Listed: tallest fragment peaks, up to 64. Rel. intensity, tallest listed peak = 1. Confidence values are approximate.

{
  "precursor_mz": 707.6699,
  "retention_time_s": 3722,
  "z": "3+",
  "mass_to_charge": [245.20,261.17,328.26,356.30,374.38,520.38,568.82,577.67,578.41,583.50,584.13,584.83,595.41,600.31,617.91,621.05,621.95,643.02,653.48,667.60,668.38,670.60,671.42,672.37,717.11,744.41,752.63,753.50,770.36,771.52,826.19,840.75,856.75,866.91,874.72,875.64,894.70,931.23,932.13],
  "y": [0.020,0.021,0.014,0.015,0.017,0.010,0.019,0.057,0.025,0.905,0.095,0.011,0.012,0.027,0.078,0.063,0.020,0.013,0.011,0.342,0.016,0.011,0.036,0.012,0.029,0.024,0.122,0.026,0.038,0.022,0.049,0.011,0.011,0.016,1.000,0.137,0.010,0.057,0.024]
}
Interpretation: EMIPFAVVGSDHEYQVN[Deamidated]GK (0.75); or EMIPFAVVGSDHEYQ[Deamidated]VNGK (0.10)
From protein: Septin-9 (SEPTIN9, Q9UHD8); Species: Homo sapiens; Observed mass: 2119.988 Da
Annotated peaks for the leading candidate: 261.17: b2; 583.50: y16 3+; 600.31: b5-H2O; 617.91: y11 2+; 667.60: y12 2+; 671.42: b6-H2O; 672.37: b6-H2O iso1; 717.11: y13 2+; 752.63: y14 2+; 770.36: b7-H2O; 771.52: b7-H2O iso1; 826.19: y15 2+; 874.72: y16 2+; 931.23: y17 2+

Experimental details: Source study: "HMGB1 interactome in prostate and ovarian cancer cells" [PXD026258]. Sample: Homo sapiens. Sample conditions: material: cancer cells. The proteins were cleaved with trypsin. The mass spectrometer used was LTQ Orbitrap Velos, with CID as the fragmentation method. MS2 resolution: low (0.5 m/z tolerance).